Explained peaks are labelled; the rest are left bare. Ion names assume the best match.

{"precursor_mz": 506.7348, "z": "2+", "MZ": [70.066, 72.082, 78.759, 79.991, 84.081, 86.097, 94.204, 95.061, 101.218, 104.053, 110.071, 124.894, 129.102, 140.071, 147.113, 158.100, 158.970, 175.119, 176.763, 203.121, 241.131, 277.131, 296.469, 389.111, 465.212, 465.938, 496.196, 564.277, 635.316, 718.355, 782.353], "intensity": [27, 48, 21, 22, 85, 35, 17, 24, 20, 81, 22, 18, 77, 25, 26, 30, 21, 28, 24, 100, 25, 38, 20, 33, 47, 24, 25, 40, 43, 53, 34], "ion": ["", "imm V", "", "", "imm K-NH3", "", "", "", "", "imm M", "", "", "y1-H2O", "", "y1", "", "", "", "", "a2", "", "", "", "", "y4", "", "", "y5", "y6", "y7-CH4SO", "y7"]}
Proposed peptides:
- MVM(+15.99)AVSC(+57.02)AK - 95%
- M(+15.99)VMAVSC(+57.02)AK - 5%
Too few site-determining ions to place the modification firmly.
Modifications: oxidation on M3 and carbamidomethylation on C7; Error: -0.1 ppm; Backbone bonds with an ion: 5 of 8; Order taken from the database: M1-V2, S6-A8

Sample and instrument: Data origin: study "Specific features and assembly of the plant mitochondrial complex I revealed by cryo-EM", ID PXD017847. The biological source of the sample is Brassica oleracea var. botrytis. Instrument of acquisition: Q Exactive.